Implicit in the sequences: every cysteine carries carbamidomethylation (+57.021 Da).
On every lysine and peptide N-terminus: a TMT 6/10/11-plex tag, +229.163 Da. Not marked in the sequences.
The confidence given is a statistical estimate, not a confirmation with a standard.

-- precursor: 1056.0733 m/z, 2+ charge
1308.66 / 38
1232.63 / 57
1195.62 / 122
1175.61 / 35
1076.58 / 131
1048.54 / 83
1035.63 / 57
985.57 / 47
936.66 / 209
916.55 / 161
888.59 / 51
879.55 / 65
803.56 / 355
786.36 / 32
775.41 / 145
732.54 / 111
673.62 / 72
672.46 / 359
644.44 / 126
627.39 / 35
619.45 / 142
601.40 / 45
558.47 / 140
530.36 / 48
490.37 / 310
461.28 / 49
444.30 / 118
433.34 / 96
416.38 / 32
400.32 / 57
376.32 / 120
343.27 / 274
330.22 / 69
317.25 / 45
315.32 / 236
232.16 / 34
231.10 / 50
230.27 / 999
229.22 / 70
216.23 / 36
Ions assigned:
376.32,y1 +K
433.34,y2 +G
490.37,y3 +G
619.45,y4 +E
732.54,y5 +L
879.55,y6 +F
936.66,y7 +G
1035.63,y8 +V
1195.62,y9 +C
1308.66,y10 +I
343.27,b1 +I
444.30,b2 +T
558.47,b3 +N
672.46,b4 +N
803.56,b5 +M
916.55,b6 +I
1076.58,b7 +C
1175.61,b8 +V
1232.63,b9 +G
601.40,y4-H2O
786.36,b5-NH3
315.32,a1
530.36,a3
644.44,a4
775.41,a5
888.59,a6
1048.54,a7
673.62,b4 isotope
First choice: ITNNMICVGFLEGGK
Estimated confidence: confident
Formula: C87[13C]8H157N21[15N]2O26S2; Calculated monoisotopic mass: 2110.1321 Da; Error: -0.0 ppm; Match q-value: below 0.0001; Precursor neutral mass: 2110.132 Da

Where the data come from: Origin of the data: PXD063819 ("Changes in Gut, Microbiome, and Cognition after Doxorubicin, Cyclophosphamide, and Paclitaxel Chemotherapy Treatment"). Sample species: Mus musculus. Protein digestion was performed with trypsin. The mass spectrometer used for acquisition was Orbitrap Eclipse. Fragment tolerance: 0.5 m/z.